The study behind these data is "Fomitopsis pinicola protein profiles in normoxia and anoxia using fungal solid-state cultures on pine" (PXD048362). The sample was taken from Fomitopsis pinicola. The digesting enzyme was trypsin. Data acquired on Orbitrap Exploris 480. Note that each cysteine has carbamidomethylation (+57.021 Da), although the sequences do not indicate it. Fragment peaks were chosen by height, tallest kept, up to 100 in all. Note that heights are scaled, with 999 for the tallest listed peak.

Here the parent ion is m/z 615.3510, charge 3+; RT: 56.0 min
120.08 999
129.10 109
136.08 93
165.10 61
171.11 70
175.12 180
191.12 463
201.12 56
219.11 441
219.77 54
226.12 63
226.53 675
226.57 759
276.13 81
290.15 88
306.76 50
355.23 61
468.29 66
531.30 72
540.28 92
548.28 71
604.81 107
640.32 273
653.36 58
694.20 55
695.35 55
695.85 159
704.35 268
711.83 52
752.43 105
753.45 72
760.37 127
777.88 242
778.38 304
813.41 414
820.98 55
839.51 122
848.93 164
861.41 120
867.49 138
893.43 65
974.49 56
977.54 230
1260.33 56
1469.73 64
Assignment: RLPTIQSAPQVLYTTR
Conf.: high
Other contenders: none
PTMs: none
Chemical formula: C82H138N24O24
Monoisotopic mass: 1843.0316 Da
Explained intensity: 14%
Backbone bonds with an ion: 7 of 15
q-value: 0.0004
Observed mass: 1843.031 Da
Order not fixed by the main ion series: R1-T4, I5-Q6, S7-A8, P9-Q10, Y13-T15
Explained peaks:
y8: 977.54
y1: 175.12
b8: 867.49
a8: 839.51
y6: 752.43
Y immonium: 136.08
y4: 540.28
b4: 468.29
b6 2+: 355.23
y5: 653.36